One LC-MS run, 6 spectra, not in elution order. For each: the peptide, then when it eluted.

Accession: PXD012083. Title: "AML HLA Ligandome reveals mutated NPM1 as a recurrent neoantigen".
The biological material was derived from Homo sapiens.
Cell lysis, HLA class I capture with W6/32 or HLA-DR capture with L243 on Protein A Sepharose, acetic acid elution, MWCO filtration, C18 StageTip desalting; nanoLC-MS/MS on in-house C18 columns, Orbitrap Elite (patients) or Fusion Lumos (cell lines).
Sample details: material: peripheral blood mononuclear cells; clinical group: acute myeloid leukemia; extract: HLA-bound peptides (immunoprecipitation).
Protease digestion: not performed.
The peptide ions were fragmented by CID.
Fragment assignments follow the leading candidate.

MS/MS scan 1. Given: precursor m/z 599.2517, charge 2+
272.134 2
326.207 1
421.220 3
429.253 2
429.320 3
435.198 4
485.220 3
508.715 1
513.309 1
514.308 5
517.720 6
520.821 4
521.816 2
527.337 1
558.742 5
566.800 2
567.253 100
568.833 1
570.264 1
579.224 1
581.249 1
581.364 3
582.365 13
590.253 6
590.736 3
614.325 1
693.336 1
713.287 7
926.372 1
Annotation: 567.253 prec-CH4SO++, 713.287 b5, 590.253 prec-H2O++, 435.198 b3, 485.220 y3, 421.220 y3-CH4SO, 590.736 prec-NH3++, 272.134 b2, 508.715 b7++, 926.372 y6
Best candidate: RDYYDRM(ox)Y (98%)
RT (min): 56.1

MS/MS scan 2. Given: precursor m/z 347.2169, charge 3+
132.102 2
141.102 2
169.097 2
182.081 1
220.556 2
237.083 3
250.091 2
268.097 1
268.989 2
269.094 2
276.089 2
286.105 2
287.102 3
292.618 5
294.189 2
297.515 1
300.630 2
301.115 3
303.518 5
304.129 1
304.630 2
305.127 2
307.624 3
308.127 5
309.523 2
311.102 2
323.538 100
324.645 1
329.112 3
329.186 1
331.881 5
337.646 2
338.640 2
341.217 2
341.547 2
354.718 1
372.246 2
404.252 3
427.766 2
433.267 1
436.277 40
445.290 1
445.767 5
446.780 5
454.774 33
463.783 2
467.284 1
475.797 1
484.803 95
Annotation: 323.538 y8+++, 484.803 y8++, 436.277 y7++, 454.774 b8++, 445.767 b8-H2O++, 404.252 b7++, 427.766 y7-NH3++, 341.217 prec-H2O+++, 141.102 a2, 372.246 y6++, 169.097 b2, 132.102 y1, 354.718 b6++, 475.797 y8-H2O++
Best candidate: APQRVRVTL (99%)
RT (min): 68.3

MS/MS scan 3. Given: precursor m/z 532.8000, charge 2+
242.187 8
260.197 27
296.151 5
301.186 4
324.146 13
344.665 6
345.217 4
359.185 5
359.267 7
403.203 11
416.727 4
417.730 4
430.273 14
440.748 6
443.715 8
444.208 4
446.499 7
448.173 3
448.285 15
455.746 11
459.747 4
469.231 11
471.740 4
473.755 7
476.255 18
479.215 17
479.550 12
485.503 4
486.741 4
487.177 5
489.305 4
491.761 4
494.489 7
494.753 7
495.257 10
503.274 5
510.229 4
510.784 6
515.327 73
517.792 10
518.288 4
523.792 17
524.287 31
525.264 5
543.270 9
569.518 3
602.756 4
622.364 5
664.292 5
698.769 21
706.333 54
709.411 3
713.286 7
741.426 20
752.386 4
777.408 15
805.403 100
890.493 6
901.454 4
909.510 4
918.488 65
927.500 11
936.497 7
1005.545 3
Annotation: 805.403 b7, 918.488 b8, 706.333 b6, 524.287 prec-NH3++, 260.197 y2, 523.792 prec-H2O++, 777.408 a7, 403.203 b7++, 543.270 b5, 242.187 y2-H2O, 359.267 y3, 890.493 y8-H2O, 344.665 b6-H2O++, 359.185 b3, 525.264 b5-H2O, 901.454 b8-NH3, 459.747 b8++
Best candidate: RMAPSYVLK (99%)
RT (min): 66.3

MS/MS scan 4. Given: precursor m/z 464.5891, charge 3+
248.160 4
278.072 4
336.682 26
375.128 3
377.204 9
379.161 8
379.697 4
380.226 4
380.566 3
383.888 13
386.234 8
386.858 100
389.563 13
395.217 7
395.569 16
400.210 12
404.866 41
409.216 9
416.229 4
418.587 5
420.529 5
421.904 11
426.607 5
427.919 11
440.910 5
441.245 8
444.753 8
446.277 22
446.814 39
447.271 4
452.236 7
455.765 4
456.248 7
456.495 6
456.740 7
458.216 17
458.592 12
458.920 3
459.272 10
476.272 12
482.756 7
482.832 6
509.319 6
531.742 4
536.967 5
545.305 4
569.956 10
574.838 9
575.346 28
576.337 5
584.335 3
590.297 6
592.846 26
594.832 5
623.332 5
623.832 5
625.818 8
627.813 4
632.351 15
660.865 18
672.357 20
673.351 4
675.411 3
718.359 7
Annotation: 575.346 y5, 660.865 y12++, 632.351 y11++, 400.210 b8-H2O++, 476.272 y4, 458.592 prec-H2O+++, 421.904 y11+++, 574.838 y10++, 409.216 b8++, 377.204 y3, 441.245 y12+++ iso1, 718.359 b7, 509.319 y9++, 623.832 y11-NH3++, 623.332 b12++, 440.910 y12+++, 458.920 prec-NH3+++, 375.128 b4
Best candidate: AGDMKSKVVVTEK (99%)
RT (min): 36.6

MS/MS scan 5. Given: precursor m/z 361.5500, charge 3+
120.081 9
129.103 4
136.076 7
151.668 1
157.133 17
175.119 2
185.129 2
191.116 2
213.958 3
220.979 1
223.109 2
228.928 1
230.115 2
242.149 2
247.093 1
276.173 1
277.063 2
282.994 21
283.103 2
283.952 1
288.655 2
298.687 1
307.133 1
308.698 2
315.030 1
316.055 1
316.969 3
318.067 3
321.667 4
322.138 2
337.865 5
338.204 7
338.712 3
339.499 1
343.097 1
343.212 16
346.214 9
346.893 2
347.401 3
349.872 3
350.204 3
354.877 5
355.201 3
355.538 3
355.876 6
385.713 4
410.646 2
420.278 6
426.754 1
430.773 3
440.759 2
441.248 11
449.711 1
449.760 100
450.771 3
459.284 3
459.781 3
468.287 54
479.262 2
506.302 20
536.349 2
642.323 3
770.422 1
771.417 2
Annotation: 449.760 y7++, 506.302 y8++, 157.133 a2, 441.248 y7-NH3++, 120.081 immonium F, 136.076 immonium Y, 355.876 prec-NH3+++, 321.667 y5++, 385.713 y6++, 450.771 b8-NH3++, 642.323 y5, 459.284 b8++, 430.773 b7++, 185.129 b2, 223.109 y2, 479.262 y4, 770.422 y6
Best candidate: AIKKYQKGF (99%)
RT (min): 35.9

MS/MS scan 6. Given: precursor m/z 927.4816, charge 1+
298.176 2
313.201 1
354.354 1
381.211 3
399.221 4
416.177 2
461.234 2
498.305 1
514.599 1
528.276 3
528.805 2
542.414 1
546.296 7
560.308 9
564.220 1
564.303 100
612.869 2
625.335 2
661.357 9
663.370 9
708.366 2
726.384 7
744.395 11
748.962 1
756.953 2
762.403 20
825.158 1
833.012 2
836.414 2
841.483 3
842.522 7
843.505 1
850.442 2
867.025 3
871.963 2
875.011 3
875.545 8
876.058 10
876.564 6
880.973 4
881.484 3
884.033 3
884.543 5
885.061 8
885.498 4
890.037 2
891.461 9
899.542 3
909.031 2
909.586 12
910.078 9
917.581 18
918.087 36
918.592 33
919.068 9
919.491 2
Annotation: 564.303 y5, 762.403 b7, 744.395 b7-H2O, 661.357 b6, 663.370 y6, 560.308 b5, 546.296 y5-H2O, 399.221 int PVTT, 298.176 int PVT
Best candidate: TYVPVTTF (98%)
RT (min): 119.8